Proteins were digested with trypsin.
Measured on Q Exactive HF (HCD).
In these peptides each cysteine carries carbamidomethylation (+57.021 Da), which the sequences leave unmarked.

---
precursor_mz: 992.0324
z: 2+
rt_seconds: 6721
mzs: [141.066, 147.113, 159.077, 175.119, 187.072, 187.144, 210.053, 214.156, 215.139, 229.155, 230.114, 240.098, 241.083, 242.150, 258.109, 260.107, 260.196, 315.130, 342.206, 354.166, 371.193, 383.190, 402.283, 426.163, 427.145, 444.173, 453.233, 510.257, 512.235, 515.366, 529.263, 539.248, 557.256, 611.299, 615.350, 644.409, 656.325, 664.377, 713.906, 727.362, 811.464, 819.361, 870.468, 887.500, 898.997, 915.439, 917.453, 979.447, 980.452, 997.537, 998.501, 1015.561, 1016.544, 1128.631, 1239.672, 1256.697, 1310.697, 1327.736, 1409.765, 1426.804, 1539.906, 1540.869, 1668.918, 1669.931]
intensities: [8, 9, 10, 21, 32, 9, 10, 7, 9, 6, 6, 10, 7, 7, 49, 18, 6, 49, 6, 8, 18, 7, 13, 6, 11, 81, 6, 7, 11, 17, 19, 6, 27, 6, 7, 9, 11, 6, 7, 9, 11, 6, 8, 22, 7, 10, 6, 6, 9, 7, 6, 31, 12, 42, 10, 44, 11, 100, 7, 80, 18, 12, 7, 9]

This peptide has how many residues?
Residue count: 17.

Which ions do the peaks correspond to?
y1 (147.113); y3 (402.283); y4 (515.366); y5 (644.409); y7 (887.500); y8 (1015.561); y9 (1128.631); y10 (1256.697); y11 (1327.736); y11^2 (664.377); y12 (1426.804); y12^2 (713.906); y14 (1668.918); y15^2 (898.997); b2 (187.072); b3 (315.130); b4 (444.173); b5 (557.256); b6 (656.325); b7 (727.362); y2-NH3 (229.155); y7-NH3 (870.468); y8-H2O (997.537); y10-NH3 (1239.672); y11-NH3 (1310.697); y12-NH3 (1409.765); b4-H2O (426.163); b4-NH3 (427.145); b5-H2O (539.248); a2 (159.077); a5 (529.263); internal QL-CO (214.156); internal EQ-CO (230.114); internal EQ-H2O (240.098); internal QL (242.150); internal EQ (258.109); internal QEI (371.193); y14 isotope (1669.931)

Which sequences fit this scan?
GEQEIVAQLQNEEIRVK 99%